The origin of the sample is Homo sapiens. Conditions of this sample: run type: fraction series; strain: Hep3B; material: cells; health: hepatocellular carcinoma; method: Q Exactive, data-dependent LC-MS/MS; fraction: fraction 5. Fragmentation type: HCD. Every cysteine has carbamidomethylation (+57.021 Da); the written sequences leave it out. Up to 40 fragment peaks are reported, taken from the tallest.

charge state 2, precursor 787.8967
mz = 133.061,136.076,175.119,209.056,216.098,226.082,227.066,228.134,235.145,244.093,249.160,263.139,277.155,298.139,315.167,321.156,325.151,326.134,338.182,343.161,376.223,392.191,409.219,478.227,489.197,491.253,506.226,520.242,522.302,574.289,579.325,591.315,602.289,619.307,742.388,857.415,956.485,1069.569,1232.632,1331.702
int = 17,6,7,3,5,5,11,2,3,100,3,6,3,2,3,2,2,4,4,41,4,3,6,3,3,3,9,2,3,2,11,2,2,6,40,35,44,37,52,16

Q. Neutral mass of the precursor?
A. Multiplying (m/z − 1.00728) by 2 gives a neutral mass of 1573.779 Da.

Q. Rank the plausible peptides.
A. DQVYLVDYGLAYR, probability 99%

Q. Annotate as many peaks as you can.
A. 175.119: y1 | 338.182: y2 | 409.219: y3 | 522.302: y4 | 579.325: y5 | 742.388: y6 | 857.415: y7 | 956.485: y8 | 1069.569: y9 | 1232.632: y10 | 1331.702: y11 | 244.093: b2 | 343.161: b3 | 506.226: b4 | 619.307: b5 | 321.156: y2-NH3 | 392.191: y3-NH3 | 226.082: b2-H2O | 227.066: b2-NH3 | 325.151: b3-H2O | 326.134: b3-NH3 | 489.197: b4-NH3 | 602.289: b5-NH3 | 216.098: a2 | 315.167: a3 | 478.227: a4 | 591.315: a5 | 228.134: int QV | 235.145: int VY-CO | 249.160: int YL-CO | 263.139: int VY | 277.155: int YL | 376.223: int VYL | 491.253: int YLVD | 136.076: imm. Y

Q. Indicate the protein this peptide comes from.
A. Serine/threonine-protein kinase VRK1 (VRK1, Q99986), residues 191 to 203.

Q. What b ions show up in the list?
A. b2, b3, b4 and b5.

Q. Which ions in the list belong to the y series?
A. y1, y2, y3, y4, y5, y6, y7, y8, y9, y10 and y11.